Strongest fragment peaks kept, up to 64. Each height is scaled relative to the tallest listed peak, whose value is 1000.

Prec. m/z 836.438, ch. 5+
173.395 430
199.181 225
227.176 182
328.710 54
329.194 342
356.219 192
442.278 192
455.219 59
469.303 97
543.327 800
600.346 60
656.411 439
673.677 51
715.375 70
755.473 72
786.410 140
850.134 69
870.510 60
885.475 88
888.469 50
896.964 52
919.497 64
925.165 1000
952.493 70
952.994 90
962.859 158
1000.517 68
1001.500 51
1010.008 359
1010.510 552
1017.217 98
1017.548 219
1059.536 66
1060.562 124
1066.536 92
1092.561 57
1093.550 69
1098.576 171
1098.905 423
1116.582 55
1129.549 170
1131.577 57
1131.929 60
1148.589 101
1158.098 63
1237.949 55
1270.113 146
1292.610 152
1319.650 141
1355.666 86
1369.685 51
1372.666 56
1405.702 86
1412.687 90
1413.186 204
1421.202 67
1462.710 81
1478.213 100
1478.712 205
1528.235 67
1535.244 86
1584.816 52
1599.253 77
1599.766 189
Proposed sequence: IIELMDAVDEYIPEPDRPLDRPFLMPIEDVLTIPGR
Confidence: 99%
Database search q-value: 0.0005
Order not shown by the fragments: P13-E28, P34-R36
What each peak is:
a2+: 199.181
b2+: 227.176
y6++: 328.710
y3+: 329.194
b3+: 356.219
y4+: 442.278
internal PIED: 455.219
b4+: 469.303
y5+: 543.327
b5+: 600.346
y6+: 656.411
b6+: 715.375
y7+: 755.473
b7+: 786.410
y8+: 870.510
b8+: 885.475
y24+++: 925.165
y25+++: 962.859
b9+: 1000.517
y26+++: 1017.217
y26+++ isotope: 1017.548
y28+++: 1098.576
y28+++ isotope: 1098.905
b10+: 1129.549
b11+: 1292.610
b12+: 1405.702

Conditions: Material from Ferrimicrobium acidiphilum DSM 19497 was analysed. Experimental condition: run type: fraction series; strain: DSM 19497; material: cells; fraction: basic reverse phase fraction 03. Proteins were subjected to digestion with trypsin. MS/MS on Orbitrap Fusion, fragmentation by HCD.